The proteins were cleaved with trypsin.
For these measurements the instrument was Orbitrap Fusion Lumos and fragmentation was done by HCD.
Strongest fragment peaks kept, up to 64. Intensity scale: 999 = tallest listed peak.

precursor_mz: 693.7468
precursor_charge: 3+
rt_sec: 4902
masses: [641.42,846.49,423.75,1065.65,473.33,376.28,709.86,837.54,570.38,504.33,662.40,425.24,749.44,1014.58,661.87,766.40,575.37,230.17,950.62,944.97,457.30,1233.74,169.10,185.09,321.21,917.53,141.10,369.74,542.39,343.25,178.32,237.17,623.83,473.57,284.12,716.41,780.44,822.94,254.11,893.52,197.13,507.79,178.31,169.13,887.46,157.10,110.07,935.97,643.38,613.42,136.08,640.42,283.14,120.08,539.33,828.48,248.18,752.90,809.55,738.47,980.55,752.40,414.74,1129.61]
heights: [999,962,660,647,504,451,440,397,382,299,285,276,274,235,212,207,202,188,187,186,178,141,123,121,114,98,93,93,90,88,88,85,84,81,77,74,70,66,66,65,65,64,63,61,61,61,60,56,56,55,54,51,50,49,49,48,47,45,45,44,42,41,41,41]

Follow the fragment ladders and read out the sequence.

The precursor at m/z 693.7468, charge 3+, has a neutral mass of 2078.219 Da.

The y series is read from the C-terminus and starts from water plus a proton (19.018):
y1 376.28: +357.26 = K(+229.16)
y2 504.33: +128.05 = Q
y3 575.37: +71.04 = A
y4 662.40: +87.03 = S
y5 749.44: +87.04 = S
y6 846.49: +97.05 = P
y7 917.53: +71.04 = A
y8 1014.58: +97.05 = P
y9 1129.61: +115.03 = D
From the last y ion to the intact peptide (MH+): 949.62 = an unresolved gap

b-ion series, N-terminus onward, starting at 1.007 (a proton):
b1 343.25: +342.24 = L/I with the terminal +229.16
b2 457.30: +114.05 = N
b3 570.38: +113.08 = L/I
b4 641.42: +71.04 = A
b5 738.47: +97.05 = P
b6 837.54: +99.07 = V
b7 950.62: +113.08 = L/I
b8 1065.65: +115.03 = D
b10 1233.74: +168.09 = a gap that may be A + P (this step gives no order)

The matched sequence, (+229.16)-INIAPVLDPAPSSAQK(+229.16), has a theoretical mass of 2078.214 Da. Caveat: nothing in these steps tells L from I.

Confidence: 99%
Ion assignments: 141.10 [int AP-28], 157.10 [int PS-28], 169.10 [int AP], 169.13 [int PV-28], 185.09 [int PS], 197.13 [int PV], 230.17 [cleaved tag], 284.12 [int DPA], 343.25 [b1], 376.28 [y1], 414.74 [y6-18^2], 423.75 [y6^2], 425.24 [int PVLD], 457.30 [b2], 504.33 [y2], 507.79 [y8^2], 542.39 [a3], 570.38 [b3], 575.37 [y3], 613.42 [a4], 641.42 [b4], 662.40 [y4], 738.47 [b5], 749.44 [y5], 809.55 [a6], 828.48 [y6-18], 837.54 [b6], 846.49 [y6], 917.53 [y7], 950.62 [b7], 1014.58 [y8], 1065.65 [b8], 1129.61 [y9], 1233.74 [b10]
Likely interfering peptide: (+229.16)-NLWHLSHEGDLLEDPANEPK(+229.16) (4+), giving 473.33 [y2], 643.38 [b3], 716.41 [y4], 780.44 [b4], 893.52 [b5], 980.55 [b6]